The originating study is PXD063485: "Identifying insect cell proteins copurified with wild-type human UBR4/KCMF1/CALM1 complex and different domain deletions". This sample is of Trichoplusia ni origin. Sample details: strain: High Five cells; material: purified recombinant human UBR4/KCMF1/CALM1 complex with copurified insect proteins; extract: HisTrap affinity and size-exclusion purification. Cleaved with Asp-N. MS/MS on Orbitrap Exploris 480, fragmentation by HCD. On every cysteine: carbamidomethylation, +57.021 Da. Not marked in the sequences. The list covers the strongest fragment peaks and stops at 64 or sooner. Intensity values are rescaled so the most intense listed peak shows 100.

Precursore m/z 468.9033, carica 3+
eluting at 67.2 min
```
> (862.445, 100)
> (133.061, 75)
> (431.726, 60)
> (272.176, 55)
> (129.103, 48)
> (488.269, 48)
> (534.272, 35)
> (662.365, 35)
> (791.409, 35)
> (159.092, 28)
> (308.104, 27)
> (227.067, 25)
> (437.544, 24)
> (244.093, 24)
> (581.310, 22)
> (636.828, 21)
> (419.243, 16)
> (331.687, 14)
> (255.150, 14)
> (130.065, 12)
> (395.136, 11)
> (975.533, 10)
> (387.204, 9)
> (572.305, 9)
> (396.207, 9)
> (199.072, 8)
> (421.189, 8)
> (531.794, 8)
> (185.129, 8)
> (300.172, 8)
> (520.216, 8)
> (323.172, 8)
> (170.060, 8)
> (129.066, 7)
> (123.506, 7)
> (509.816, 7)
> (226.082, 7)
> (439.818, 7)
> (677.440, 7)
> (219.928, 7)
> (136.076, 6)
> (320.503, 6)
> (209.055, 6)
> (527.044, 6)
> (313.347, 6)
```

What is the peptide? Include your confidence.
DQWIAEKDRML (prob. 0.99)

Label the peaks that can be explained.
159.09 imm. W, 185.13 internal-IA, 226.08 b2-18, 227.07 b2-17, 244.09 b2, 272.18 internal-WI-28, 300.17 internal-WI, 323.17 y5-17(2+), 331.69 y5(2+), 387.20 y6-18(2+), 396.21 y6(2+), 419.24 y3, 431.73 y7(2+), 488.27 y8(2+), 534.27 y4, 572.31 y9-18(2+), 581.31 y9(2+), 636.83 y10-17(2+), 662.37 y5, 791.41 y6, 862.45 y7, 975.53 y8

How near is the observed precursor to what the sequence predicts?
Theoretical m/z = 468.9029, thus error = +0.9 ppm.